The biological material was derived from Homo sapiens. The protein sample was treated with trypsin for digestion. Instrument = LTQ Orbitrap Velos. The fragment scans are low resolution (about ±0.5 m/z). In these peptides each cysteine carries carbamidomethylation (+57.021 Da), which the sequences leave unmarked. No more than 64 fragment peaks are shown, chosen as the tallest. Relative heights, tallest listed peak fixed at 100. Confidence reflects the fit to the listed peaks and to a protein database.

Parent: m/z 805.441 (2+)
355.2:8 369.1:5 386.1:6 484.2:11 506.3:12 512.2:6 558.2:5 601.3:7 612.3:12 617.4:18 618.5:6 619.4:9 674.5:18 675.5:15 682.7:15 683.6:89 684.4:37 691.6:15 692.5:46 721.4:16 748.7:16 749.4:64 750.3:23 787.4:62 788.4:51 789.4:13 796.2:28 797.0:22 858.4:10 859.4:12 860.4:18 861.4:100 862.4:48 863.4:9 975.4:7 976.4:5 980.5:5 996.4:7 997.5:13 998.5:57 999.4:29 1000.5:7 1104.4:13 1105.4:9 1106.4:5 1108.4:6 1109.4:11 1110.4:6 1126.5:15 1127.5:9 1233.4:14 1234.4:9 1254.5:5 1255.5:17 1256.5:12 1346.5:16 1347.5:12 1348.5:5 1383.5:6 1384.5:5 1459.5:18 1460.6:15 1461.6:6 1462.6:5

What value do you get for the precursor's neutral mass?
With 1.00728 as the proton mass, (m/z − 1.00728) × 2 = 1608.867 Da.

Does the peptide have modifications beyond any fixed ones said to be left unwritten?
Reportable modification: yes; a SILAC label on K13.

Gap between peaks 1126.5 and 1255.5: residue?
With a residue mass of 129.0, glutamate (E) matches the gap of 129.0.

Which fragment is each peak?
y4 506.3, y7 +PEE 861.4, y8 +H 998.5, y9 +Q 1126.5, y10 +E 1255.5, y11 +Q 1383.5, y11++ 692.5, b3 +LIQ 355.2, b4 +E 484.2, b5 +Q 612.3, b6 +H 749.4, b8 +PE 975.4, b9 +E 1104.4, b10 +E 1233.4, b11 +L 1346.5, b12 +I 1459.5, y8-H2O 980.5, y9-H2O 1108.4, y9-NH3 1109.4, y10-H2O++ 619.4, b10++ or y5-H2O 617.4, parent-H2O++ 796.2, b6 13C 750.3, y7 13C 862.4, b8 13C 976.4, y8 13C 999.4, b9 13C 1105.4, y9-NH3 13C 1110.4, y9 13C 1127.5, b10 13C 1234.4, y10 13C 1256.5, b11 13C 1347.5, y11 13C 1384.5, b12 13C 1460.6

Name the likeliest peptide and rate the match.
- LIQEQHPEEELIK[+4.0251] | 99%

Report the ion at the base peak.
Peak m/z 861.4 -> y7: the last 7 residues (PEEELIK), charge 1+.